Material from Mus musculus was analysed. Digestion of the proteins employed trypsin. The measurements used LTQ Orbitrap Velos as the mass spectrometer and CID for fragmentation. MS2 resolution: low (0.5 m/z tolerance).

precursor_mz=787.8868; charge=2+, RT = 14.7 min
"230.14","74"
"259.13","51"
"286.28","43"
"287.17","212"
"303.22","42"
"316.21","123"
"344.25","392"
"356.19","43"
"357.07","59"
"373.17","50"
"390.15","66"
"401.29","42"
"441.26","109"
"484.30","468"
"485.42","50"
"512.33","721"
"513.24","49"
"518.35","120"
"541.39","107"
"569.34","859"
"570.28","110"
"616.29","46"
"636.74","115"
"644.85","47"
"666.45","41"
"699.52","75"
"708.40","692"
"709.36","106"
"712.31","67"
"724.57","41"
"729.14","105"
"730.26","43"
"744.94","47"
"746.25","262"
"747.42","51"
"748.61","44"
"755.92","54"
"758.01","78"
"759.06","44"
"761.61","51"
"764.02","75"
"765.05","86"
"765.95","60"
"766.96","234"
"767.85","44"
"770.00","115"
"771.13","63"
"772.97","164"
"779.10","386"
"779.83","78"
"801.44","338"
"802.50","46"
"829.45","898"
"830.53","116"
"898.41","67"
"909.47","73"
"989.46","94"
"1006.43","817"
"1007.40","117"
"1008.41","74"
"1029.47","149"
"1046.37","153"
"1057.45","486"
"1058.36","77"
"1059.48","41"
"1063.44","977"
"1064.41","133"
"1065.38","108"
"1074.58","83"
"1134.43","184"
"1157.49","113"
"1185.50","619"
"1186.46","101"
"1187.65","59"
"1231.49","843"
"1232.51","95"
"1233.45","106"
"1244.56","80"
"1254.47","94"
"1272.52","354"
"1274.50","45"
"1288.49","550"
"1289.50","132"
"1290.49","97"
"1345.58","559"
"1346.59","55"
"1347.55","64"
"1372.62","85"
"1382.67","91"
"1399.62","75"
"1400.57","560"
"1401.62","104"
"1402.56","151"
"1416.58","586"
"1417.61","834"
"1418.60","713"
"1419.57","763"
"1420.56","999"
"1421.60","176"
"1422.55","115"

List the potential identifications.
(tmt)-GGPAGPYC(nem)QSQR (confidence 99%)

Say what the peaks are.
259.13 a1, 287.17 b1, 303.22 y2, 316.21 a2, 344.25 b2, 373.17 y3-NH3, 390.15 y3, 441.26 b3, 484.30 a4, 512.33 b4, 513.24 b4 isotope, 518.35 y4, 541.39 a5, 569.34 b5, 570.28 b5 isotope, 616.29 y10(2+), 644.85 y11(2+), 666.45 b6, 746.25 y5, 747.42 y5 isotope, 779.10 p-H2O(2+), 829.45 b7, 830.53 b7 isotope, 909.47 y6, 989.46 y7-NH3, 1006.43 y7, 1007.40 y7 isotope, 1029.47 a8, 1046.37 y8-NH3, 1057.45 b8, 1058.36 b8 isotope, 1063.44 y8, 1064.41 y8 isotope, 1134.43 y9, 1157.49 a9, 1185.50 b9, 1186.46 b9 isotope, 1231.49 y10, 1232.51 y10 isotope, 1244.56 a10, 1254.47 b10-H2O, 1272.52 b10, 1288.49 y11, 1289.50 y11 isotope, 1372.62 a11, 1382.67 b11-H2O, 1400.57 b11, 1401.62 b11 isotope

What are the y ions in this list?
y2, y3, y4, y5, y6, y7, y8, y9, y10 and y11.

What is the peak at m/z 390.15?
m/z 390.15 = y3; the last 3 residues (SQR), charge 1+.

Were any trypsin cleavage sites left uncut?
Missed cleavages: none.